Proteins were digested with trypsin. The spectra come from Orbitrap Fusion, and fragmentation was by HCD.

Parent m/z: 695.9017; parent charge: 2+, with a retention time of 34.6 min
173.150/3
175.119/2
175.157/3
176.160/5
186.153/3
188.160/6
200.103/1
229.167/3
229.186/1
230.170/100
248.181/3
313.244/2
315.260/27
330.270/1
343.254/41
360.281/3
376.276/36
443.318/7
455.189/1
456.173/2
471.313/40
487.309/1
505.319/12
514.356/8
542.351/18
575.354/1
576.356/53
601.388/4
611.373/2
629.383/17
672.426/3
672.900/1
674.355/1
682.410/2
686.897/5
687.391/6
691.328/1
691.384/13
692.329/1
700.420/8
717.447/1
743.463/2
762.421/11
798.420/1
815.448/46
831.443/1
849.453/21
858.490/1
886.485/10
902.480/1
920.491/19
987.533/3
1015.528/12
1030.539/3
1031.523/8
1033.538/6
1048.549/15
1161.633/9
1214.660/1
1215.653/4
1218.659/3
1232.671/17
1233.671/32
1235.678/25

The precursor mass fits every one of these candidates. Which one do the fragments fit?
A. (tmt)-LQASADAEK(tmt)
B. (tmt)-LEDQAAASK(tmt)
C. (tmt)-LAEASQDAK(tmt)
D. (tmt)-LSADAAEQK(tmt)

Option: A; peptide: (tmt)-LQASADAEK(tmt).

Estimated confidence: 0.99
What each peak is:
* 376.28 = y1
* 505.32 = y2
* 576.36 = y3
* 691.38 = y4
* 762.42 = y5
* 849.45 = y6
* 920.49 = y7
* 1048.55 = y8
* 343.25 = b1
* 471.31 = b2
* 542.35 = b3
* 629.38 = b4
* 700.42 = b5
* 815.45 = b6
* 886.49 = b7
* 1015.53 = b8
* 487.31 = y2-H2O
* 674.36 = y4-NH3
* 831.44 = y6-H2O
* 902.48 = y7-H2O
* 1030.54 = y8-H2O
* 1031.52 = y8-NH3
* 611.37 = b4-H2O
* 682.41 = b5-H2O
* 798.42 = b6-NH3
* 315.26 = a1
* 443.32 = a2
* 514.36 = a3
* 601.39 = a4
* 672.43 = a5
* 858.49 = a7
* 987.53 = a8
* 686.90 = precursor-H2O 2+
* 687.39 = precursor-NH3 2+
* 200.10 = internal QA
* 230.17 = whole tag